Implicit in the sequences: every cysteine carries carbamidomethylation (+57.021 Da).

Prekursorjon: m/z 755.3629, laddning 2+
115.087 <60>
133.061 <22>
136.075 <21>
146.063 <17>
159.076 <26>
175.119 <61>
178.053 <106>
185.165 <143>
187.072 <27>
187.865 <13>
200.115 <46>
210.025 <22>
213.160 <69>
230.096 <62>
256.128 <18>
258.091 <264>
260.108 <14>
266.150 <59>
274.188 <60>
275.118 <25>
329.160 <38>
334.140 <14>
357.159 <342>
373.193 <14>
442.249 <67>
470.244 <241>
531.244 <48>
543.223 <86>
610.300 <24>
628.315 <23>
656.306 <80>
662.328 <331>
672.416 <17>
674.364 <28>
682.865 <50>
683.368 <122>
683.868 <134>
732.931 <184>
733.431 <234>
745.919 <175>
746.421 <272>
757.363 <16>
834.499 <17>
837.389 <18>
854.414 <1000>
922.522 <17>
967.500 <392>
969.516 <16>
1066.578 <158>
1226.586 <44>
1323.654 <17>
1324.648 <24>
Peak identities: 175.119: y1; 610.300: y5; 757.363: y6; 854.414: y7; 967.500: y8; 1066.578: y9; 1226.586: y10; 1323.654: y11; 662.328: y11 2+; 187.072: b2; 543.223: b5; 656.306: b6; 329.160: y3-NH3; 837.389: y7-NH3; 159.076: a2; 256.128: a3; 628.315: a6; 185.165: int(VL-CO); 213.160: int(VL); 230.096: int(PC-CO); 258.091: int(PC); 260.108: int(CV); 357.159: int(PCV); 373.193: int(CVL); 470.244: int(PCVL); 136.075: Y immonium; 1324.648: y11 isotope
Proposed sequence: GEPCVLPFTYNGR (99%)
Modifications: only the fixed ones; Calculated monoisotopic mass: 1508.7082 Da; Precursor error: +2.0 ppm; Cleavages seen: 8 of 12; Measured neutral mass: 1508.711 Da; Termini: one end was not made by the enzyme; Order not shown by the fragments: G1-E2, T9-G12

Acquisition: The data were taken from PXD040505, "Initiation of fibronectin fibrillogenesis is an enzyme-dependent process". This one is from Homo sapiens. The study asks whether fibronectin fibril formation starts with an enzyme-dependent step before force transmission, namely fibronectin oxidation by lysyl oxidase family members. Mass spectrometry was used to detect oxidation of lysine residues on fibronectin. Proteolysis was carried out with trypsin. Fragmentation by HCD.